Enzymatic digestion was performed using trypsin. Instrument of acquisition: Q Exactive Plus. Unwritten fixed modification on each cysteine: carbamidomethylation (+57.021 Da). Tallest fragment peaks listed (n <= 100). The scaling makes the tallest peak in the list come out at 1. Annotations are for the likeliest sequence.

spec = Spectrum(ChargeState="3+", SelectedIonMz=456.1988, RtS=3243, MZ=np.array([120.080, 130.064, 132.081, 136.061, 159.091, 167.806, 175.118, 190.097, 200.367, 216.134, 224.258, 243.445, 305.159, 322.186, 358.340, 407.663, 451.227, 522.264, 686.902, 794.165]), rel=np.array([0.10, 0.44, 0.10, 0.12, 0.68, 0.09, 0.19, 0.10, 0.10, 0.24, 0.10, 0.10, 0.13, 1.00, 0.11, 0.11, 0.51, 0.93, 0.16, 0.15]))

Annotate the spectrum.
120.080 imm F
159.091 imm W
175.118 y1
216.134 b2
305.159 y2-NH3
322.186 y2
451.227 y3
522.264 y4

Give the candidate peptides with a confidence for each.
SKT[Phospho]FDWAEFR 85% / S[Phospho]KTFDWAEFR 10%
The doubt is over which residue is modified.

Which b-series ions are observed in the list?
b2.